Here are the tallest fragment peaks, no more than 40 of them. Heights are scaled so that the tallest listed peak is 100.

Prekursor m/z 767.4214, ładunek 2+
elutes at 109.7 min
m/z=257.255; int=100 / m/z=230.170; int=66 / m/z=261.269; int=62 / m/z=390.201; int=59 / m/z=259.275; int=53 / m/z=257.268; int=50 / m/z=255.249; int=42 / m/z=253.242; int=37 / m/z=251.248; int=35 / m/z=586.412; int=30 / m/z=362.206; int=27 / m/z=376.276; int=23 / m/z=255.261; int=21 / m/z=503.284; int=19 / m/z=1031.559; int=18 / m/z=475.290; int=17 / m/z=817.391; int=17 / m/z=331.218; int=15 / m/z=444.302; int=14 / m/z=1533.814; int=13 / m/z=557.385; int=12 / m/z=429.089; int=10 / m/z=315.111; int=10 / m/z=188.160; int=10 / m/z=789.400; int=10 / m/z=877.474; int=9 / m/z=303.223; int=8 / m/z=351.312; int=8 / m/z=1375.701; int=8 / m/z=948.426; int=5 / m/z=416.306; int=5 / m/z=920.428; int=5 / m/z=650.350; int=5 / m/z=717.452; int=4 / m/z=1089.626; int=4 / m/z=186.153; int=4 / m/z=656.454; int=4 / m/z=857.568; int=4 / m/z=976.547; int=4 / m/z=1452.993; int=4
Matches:
1. [TMT6plex]-C[Carbamidomethyl]LPGC[Carbamidomethyl]MPIK[TMT6plex]: 0.99
Mods: a TMT 6/10/11-plex tag on the N-terminus, carbamidomethylation on C1, carbamidomethylation on C5 and a TMT 6/10/11-plex tag on K9; Elemental formula: C61[13C]8H118N14[15N]2O16S3; Calculated monoisotopic mass: 1532.8283 Da; Mass error: -0.0 ppm; Cleavages seen: 5 of 8; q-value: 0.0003; Residues the ladder does not order: P3-C5, P7-I8
Matched peaks:
m/z=257.255; int=100; ann=unassigned / m/z=230.170; int=66; ann=intact tag / m/z=261.269; int=62; ann=unassigned / m/z=390.201; int=59; ann=b1 / m/z=259.275; int=53; ann=unassigned / m/z=257.268; int=50; ann=unassigned / m/z=255.249; int=42; ann=unassigned / m/z=253.242; int=37; ann=unassigned / m/z=251.248; int=35; ann=unassigned / m/z=586.412; int=30; ann=y3 / m/z=362.206; int=27; ann=a1 / m/z=376.276; int=23; ann=y1 / m/z=255.261; int=21; ann=unassigned / m/z=503.284; int=19; ann=b2 / m/z=1031.559; int=18; ann=y7 / m/z=475.290; int=17; ann=a2 / m/z=817.391; int=17; ann=b5 / m/z=331.218; int=15; ann=unassigned / m/z=444.302; int=14; ann=unassigned / m/z=1533.814; int=13; ann=unassigned / m/z=557.385; int=12; ann=unassigned / m/z=429.089; int=10; ann=unassigned / m/z=315.111; int=10; ann=int. PGC[Carbamidomethyl] / m/z=188.160; int=10; ann=unassigned / m/z=789.400; int=10; ann=a5 / m/z=877.474; int=9; ann=unassigned / m/z=303.223; int=8; ann=unassigned / m/z=351.312; int=8; ann=unassigned / m/z=1375.701; int=8; ann=unassigned / m/z=948.426; int=5; ann=b6 / m/z=416.306; int=5; ann=unassigned / m/z=920.428; int=5; ann=unassigned / m/z=650.350; int=5; ann=unassigned / m/z=717.452; int=4; ann=y4 / m/z=1089.626; int=4; ann=unassigned / m/z=186.153; int=4; ann=unassigned / m/z=656.454; int=4; ann=unassigned / m/z=857.568; int=4; ann=unassigned / m/z=976.547; int=4; ann=unassigned / m/z=1452.993; int=4; ann=unassigned

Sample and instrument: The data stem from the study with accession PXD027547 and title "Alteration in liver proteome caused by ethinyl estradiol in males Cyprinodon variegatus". The sample was prepared from Cyprinodon variegatus. Sample details: run type: fraction series; material: liver; sex: male; TMT mix: 5 ethinyl estradiol 100 ng/L pools and 5 solvent control (DMSO) pools; time: 7 days exposure. Proteolytic enzyme: trypsin. The data come from LTQ Orbitrap Elite.